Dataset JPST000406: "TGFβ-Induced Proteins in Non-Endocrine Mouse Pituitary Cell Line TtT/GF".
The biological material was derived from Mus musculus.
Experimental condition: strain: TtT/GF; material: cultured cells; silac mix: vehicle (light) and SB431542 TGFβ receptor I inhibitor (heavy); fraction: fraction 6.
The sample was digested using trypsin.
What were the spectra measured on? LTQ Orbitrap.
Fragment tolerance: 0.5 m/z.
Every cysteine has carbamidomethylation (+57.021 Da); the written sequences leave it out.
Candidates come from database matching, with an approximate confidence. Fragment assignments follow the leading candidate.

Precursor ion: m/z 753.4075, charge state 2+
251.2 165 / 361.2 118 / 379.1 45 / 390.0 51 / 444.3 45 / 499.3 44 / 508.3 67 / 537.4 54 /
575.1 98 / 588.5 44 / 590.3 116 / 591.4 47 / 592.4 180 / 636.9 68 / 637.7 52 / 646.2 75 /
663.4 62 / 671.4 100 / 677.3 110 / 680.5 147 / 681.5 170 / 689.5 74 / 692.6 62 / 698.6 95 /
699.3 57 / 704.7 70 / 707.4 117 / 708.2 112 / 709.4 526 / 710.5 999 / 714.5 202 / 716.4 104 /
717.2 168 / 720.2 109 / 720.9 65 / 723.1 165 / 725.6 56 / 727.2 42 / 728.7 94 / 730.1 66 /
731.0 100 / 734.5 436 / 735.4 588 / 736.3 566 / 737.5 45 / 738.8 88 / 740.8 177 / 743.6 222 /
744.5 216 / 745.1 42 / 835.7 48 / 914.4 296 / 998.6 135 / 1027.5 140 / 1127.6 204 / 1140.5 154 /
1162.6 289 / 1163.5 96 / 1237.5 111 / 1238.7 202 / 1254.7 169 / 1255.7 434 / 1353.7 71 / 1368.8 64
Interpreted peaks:
592.4,y5
707.4,y6 +D
835.7,y7 +Q
998.6,y8 +Y
1127.6,y9 +E
1255.7,y10 +Q
1368.8,y11 +L
251.2,b2 +HL
508.3,b4 +QE
671.4,b5 +Y
914.4,b7 +QD
1027.5,b8 +L
1140.5,b9 +L
1254.7,b10 +N
1353.7,b11 +V
677.3,b11++
689.5,y6-H2O
1238.7,y10-NH3
361.2,b3-H2O
Candidate peptides: {"HLQEYQDLLNVK[+6.0201]": "near certain"}
Modified residues: a heavy SILAC label on K12
Error: +1.5 ppm
Bonds covered: 11 of 11
Protein match: Glial fibrillary acidic protein (Gfap, P03995)
Protein positions: 342-353
Organism: Mus musculus
Precursor neutral mass: 1504.800 Da
Stretches of unproven order: none